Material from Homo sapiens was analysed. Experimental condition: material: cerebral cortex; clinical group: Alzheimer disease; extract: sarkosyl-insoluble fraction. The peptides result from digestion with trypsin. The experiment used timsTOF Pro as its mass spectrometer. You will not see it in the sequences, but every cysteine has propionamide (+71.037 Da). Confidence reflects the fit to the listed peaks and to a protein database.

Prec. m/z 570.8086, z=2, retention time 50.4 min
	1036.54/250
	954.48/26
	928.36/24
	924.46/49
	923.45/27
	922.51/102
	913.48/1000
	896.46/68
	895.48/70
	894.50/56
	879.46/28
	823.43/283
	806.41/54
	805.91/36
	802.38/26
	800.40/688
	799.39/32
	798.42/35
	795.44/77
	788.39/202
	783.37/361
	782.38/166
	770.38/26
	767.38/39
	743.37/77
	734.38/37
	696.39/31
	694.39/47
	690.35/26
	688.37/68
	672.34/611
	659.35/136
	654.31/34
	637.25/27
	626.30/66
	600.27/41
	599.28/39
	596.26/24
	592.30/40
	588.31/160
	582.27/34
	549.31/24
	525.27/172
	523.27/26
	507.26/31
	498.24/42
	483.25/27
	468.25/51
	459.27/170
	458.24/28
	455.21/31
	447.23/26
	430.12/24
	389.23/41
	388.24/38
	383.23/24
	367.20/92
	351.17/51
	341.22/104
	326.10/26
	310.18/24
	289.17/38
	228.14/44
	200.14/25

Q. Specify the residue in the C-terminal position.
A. Lysine, written K.

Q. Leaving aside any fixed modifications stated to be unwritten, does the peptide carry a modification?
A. Nope.

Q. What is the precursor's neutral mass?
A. Computed: 1139.603 Da. Method: (m/z − 1.00728) × 2.

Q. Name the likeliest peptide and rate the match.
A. NIIQFGTGYK 99%

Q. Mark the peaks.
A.
913.48	y8
800.40	y7
672.34	y6
783.37	y7-NH3
525.27	y5
782.38	y7-H2O
341.22	b3
367.20	y3
895.48	y8-H2O
896.46	y8-NH3
468.25	y4
228.14	b2
507.26	y5-H2O
200.14	a2
310.18	y2

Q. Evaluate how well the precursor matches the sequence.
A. The m/z calculates to 570.8060, so the error is +4.5 ppm.

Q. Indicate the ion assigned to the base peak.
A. At m/z 913.48 the ion is y8, which denotes the last 8 residues (IQFGTGYK), charge 1+.

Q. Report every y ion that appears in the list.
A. y2, y3, y4, y5, y6, y7 and y8.

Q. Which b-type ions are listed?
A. b2 and b3.